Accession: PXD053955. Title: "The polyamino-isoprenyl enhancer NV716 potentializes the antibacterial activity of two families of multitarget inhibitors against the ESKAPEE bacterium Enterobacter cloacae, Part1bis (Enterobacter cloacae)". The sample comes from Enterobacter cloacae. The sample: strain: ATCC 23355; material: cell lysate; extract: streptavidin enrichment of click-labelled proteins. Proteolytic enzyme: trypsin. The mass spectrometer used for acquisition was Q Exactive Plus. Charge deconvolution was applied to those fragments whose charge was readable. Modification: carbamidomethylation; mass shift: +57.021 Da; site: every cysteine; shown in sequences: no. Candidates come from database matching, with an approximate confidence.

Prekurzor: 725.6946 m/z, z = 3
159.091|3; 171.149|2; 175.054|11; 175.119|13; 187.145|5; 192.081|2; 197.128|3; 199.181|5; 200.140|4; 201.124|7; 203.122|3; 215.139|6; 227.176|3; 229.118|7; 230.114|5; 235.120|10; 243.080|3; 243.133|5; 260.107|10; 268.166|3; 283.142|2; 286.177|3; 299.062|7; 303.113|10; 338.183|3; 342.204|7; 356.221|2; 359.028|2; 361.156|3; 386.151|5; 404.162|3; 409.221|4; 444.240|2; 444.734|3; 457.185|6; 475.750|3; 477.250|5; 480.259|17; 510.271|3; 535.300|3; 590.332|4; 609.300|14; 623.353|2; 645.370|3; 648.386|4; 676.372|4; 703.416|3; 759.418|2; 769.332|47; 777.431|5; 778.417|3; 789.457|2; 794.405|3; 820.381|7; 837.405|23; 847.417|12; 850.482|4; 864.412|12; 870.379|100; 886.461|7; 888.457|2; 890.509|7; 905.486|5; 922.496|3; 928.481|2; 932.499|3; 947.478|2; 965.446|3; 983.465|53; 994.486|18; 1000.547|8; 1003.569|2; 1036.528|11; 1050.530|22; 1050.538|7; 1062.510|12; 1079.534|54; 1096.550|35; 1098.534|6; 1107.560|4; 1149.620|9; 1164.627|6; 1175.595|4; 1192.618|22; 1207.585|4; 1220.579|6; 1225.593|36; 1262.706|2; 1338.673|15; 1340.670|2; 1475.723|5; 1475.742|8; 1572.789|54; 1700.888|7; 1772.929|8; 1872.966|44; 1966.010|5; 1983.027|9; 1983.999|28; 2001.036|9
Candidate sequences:
1. [Carbamyl]-MQTAKPHLELLTCEAAYR	0.90
Modifications: carbamylation on the N-terminus | Chemical formula: C93H151N27O29S2 | Monoisotopic mass: 2174.0612 Da | Precursor error: +0.3 ppm | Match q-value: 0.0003 | Measured neutral mass: 2174.062 Da
Fragment ions:
ion	m/z
b1	175.054
y1	175.119
internal LT-CO	187.145
internal LT-H2O	197.128
internal LL-CO	199.181
internal AK	200.140
internal LT	215.139
internal LL	227.176
internal QT	230.114
internal PH	235.120
internal LE	243.133
b2	303.113
y2	338.183
internal LEL	356.221
b3-H2O	386.151
b3	404.162
y3	409.221
b4-H2O	457.185
b8²⁺	475.750
internal PHLE	477.250
y4	480.259
internal PHLEL	590.332
y5	609.300
internal PHLELL	703.416
y6	769.332
b7-NH3	820.381
b7	837.405
y7	870.379
y15²⁺	886.461
y16-NH3²⁺	928.481
y8-H2O	965.446
y8	983.465
b9-NH3	1062.510
b9	1079.534
y9	1096.550
a10	1164.627
b10-NH3	1175.595
b10	1192.618
y10-H2O	1207.585
y10	1225.593
y11	1338.673
y12	1475.723
y13	1572.789
y14	1700.888
y16	1872.966
y17-H2O	1983.027
y17-NH3	1983.999
y17	2001.036